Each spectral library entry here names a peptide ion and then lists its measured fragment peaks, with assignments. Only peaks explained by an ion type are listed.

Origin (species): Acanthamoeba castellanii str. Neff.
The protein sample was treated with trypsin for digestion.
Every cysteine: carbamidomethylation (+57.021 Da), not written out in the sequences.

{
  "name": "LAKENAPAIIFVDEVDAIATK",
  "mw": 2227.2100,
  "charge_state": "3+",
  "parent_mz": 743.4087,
  "msms": [[120.081, 510, "Imm-F"], [129.103, 187, "y1-18"], [147.114, 69, "y1"], [169.097, 69, "internal AP"], [185.130, 80, "b2"], [200.140, 48, "internal AK"], [240.133, 40, "internal APA"], [245.078, 40, "internal DE"], [248.164, 69, "y2"], [261.162, 60, "internal IF"], [282.181, 56, "internal PAI"], [319.199, 196, "y3"], [398.223, 64, "b8^2+"], [432.284, 56, "y4"], [503.315, 79, "y5"], [618.342, 217, "y6"], [627.342, 79, "b6"], [795.435, 338, "b8"], [846.458, 75, "y8"], [908.527, 994, "b9"], [961.482, 999, "y9"], [1021.598, 132, "b10"], [1060.548, 484, "y10"], [1207.620, 147, "y11"], [1208.623, 186, "y11 iso1"]]
}
Assignment confidence: 99%

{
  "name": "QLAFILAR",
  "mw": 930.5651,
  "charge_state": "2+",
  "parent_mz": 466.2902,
  "msms": [[101.072, 35, "a1"], [120.081, 392, "Imm-F"], [175.119, 194, "y1"], [191.118, 46, "internal AF-28"], [199.181, 28, "internal IL-28"], [214.155, 159, "a2"], [219.114, 48, "internal AF"], [224.139, 113, "b2-18"], [225.124, 36, "b2-17"], [227.176, 35, "internal IL"], [229.129, 13, "y2-17"], [233.165, 43, "internal FI-28"], [242.150, 49, "b2"], [246.156, 71, "y2"], [261.160, 28, "internal FI"], [295.177, 43, "b3-18"], [296.159, 49, "b3-17"], [313.188, 40, "b3"], [332.197, 13, "internal LAF"], [342.215, 30, "y3-17"], [359.240, 299, "y3"], [443.229, 39, "b4-17"], [472.325, 389, "y4"], [619.393, 415, "y5"], [690.429, 999, "y6"], [803.515, 76, "y7"]]
}
Assignment confidence: 99%

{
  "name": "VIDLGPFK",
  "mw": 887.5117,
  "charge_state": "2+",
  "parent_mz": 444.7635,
  "msms": [[120.081, 104, "Imm-F"], [129.102, 117, "y1-18"], [130.087, 19, "y1-17"], [143.118, 16, "internal LG-28"], [147.113, 51, "y1"], [155.082, 38, "internal GP"], [171.113, 11, "internal LG"], [185.165, 598, "a2"], [201.124, 30, "internal ID-28"], [213.160, 97, "b2"], [217.134, 33, "internal PF-28"], [229.119, 28, "internal ID"], [245.129, 31, "internal PF"], [294.181, 39, "y2"], [302.150, 25, "internal GPF"], [328.188, 53, "b3"], [383.192, 12, "internal DLGP"], [391.235, 173, "y3"], [448.256, 312, "y4"], [561.340, 322, "y5"], [658.355, 16, "y6-18"], [676.367, 999, "y6"], [789.450, 281, "y7"]]
}
Assignment confidence: 99%